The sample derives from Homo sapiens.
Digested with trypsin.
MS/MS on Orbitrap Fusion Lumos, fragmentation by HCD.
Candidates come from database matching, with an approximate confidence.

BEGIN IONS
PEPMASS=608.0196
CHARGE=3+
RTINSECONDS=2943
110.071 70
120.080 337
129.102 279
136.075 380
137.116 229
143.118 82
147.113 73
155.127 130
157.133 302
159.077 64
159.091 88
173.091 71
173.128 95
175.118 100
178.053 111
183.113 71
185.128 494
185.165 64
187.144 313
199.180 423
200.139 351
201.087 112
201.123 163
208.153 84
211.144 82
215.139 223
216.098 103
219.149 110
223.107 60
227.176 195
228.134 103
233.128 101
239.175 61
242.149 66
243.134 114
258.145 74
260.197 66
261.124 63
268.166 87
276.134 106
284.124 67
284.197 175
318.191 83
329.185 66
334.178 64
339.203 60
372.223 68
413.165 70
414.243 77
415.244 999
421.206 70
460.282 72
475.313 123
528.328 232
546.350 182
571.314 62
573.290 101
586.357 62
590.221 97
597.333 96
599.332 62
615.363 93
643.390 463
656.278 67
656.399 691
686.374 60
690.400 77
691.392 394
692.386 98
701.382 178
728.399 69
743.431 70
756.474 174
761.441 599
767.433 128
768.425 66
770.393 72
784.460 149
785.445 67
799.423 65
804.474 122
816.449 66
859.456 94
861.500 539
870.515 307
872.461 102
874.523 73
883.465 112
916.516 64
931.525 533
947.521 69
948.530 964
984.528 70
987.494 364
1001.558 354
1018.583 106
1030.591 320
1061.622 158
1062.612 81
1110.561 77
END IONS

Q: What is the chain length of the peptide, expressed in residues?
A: The peptide has 17 residues.

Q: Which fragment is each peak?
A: 155.127 (y1+ +K[+8.0142]), 318.191 (y2+ +Y), 415.244 (y3+ +P), 528.328 (y4+ +L), 691.392 (y5+ +Y), 804.474 (y6+ +L), 861.500 (y7+ +G), 948.530 (y8+ +S), 1061.622 (y9+ +I), 208.153 (b2+ +AK[+8.0142]), 475.313 (b5+ +GPL), 546.350 (b6+ +A), 761.441 (b8+ +SQ), 874.523 (b9+ +I), 1018.583 (b11+ +SG), 137.116 (y1-H2O+), 743.431 (b8-H2O+), 372.223 (b8-H2O++), 1001.558 (b11-NH3+), 258.145 (int(ISG)), 268.166 (int(GPL)), 329.185 (int(SQI)), 334.178 (int(GLY)), 339.203 (int(GPLA)), 421.206 (int(SGLY)), 136.075 (imm(Y))

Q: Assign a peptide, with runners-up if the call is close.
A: AK[+8.0142]GPLASQISGLYLPYK[+8.0142]
Match confidence: 99%

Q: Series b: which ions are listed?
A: b2, b5, b6, b8, b9 and b11.